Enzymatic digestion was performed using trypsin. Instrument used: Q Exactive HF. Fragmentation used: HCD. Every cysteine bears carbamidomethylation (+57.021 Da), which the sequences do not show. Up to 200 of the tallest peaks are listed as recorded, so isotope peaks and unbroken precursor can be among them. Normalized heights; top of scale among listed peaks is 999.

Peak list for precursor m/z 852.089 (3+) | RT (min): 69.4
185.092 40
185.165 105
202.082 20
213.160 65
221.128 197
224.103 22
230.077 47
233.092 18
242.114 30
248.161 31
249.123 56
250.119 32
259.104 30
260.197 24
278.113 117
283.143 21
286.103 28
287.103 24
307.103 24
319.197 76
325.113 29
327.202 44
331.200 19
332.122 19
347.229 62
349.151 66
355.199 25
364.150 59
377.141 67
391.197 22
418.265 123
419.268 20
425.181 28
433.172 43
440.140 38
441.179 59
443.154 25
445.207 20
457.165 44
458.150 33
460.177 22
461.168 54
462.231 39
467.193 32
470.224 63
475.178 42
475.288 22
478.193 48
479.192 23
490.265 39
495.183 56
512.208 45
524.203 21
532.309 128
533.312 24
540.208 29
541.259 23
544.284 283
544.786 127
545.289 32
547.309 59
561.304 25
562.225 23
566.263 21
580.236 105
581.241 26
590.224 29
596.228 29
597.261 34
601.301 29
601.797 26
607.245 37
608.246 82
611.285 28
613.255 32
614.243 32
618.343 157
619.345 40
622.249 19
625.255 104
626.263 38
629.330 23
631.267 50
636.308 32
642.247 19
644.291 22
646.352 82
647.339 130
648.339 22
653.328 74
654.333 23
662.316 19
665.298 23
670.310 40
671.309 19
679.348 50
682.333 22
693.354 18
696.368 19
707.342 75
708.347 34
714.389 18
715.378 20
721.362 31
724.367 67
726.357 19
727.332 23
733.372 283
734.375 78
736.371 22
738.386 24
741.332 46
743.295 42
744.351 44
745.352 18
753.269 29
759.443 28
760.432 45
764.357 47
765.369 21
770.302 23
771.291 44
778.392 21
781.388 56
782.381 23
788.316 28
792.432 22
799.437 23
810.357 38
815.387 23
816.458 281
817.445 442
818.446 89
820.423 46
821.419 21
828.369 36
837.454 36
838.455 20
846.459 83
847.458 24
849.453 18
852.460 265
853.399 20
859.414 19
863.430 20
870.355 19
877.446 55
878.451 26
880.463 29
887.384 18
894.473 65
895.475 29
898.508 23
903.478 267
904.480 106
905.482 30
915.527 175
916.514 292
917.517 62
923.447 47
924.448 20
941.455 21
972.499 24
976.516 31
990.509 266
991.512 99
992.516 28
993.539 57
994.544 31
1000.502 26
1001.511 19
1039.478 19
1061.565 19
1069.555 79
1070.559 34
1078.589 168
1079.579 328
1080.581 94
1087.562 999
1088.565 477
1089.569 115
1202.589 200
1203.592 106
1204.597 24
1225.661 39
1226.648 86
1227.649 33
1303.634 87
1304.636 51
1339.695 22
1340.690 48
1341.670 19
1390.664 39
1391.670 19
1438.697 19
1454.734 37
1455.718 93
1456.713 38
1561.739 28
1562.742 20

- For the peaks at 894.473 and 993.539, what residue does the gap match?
  For a gap of 99.066, the match is valine (V), with residue mass 99.068.

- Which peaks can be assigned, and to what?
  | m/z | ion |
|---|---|
| 260.197 | y2 +IK |
| 347.229 | y3 +S |
| 418.265 | y4 +A |
| 547.309 | y5 +E |
| 618.343 | y6 +A |
| 733.372 | y7 +D |
| 846.459 | y8 +I |
| 903.478 | y9 +G |
| 990.509 | y10 +S |
| 1087.562 | y11 +P |
| 544.284 | y11^2+ |
| 1202.589 | y12 +D |
| 1303.634 | y13 +T |
| 1390.664 | y14 +S |
| 1561.739 | y16 +GN |
| 859.414 | y18^2+ +GV |
| 213.160 | b2 +LV |
| 490.265 | b4 +YN |
| 653.328 | b5 +Y |
| 724.367 | b6 +A |
| 837.454 | b7 +L |
| 894.473 | b8 +G |
| 993.539 | b9 +V |
| 972.499 | y10-H2O |
| 1069.555 | y11-H2O |
| 744.351 | y15-NH3^2+ |
| 636.308 | b5-NH3 |
| 707.342 | b6-NH3 |
| 820.423 | b7-NH3 |
| 877.446 | b8-NH3 |
| 976.516 | b9-NH3 |
| 185.165 | a2 |
| 696.368 | a6 |
| 185.092 | internal-PS |
| 202.082 | internal-NS |
| 224.103 | internal-PSG-H2O |
| 242.114 | internal-PSG |
| 250.119 | internal-YN-CO |
| 259.104 | internal-GNS |
| 278.113 | internal-YN |
| 327.202 | internal-LGVG |
| 349.151 | internal-NYA |
| 355.199 | internal-PSGI |
| 441.179 | internal-YNY |
| 462.231 | internal-NYAL |
| 470.224 | internal-PSGID |
| 541.259 | internal-PSGIDA |
| 419.268 | y4 13C |
| 544.786 | y11^2+ 13C |
| 545.289 | y11^2+ 13C2 |
| 619.345 | y6 13C |
| 654.333 | b5 13C |
| 708.347 | b6-NH3 13C |
| 734.375 | y7 13C |
| 821.419 | b7-NH3 13C |
| 838.455 | b7 13C |
| 847.458 | y8 13C |
| 878.451 | b8-NH3 13C |
| 895.475 | b8 13C |
| 904.480 | y9 13C |
| 905.482 | y9 13C2 |
| 991.512 | y10 13C |
| 992.516 | y10 13C2 |
| 994.544 | b9 13C |
| 1070.559 | y11-H2O 13C |
| 1088.565 | y11 13C |
| 1089.569 | y11 13C2 |
| 1203.592 | y12 13C |
| 1204.597 | y12 13C2 |
| 1304.636 | y13 13C |
| 1391.670 | y14 13C |
| 1562.742 | y16 13C |

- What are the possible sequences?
  LVYNYALGVGNSTDPSGIDAEASIK
ID confidence: very strong
Probable co-eluting peptide: TFDNFYVGINGGVATK, 2+, precursor 851.92. Ions: y2 248.161, b2 249.123, y3 319.197, b3 364.150, y5 475.288, b4 478.193, y6 532.309, y7 646.352, y9 816.458, y10 915.527, y11 1078.589, y12 1225.661, y13 1339.695, y14 1454.734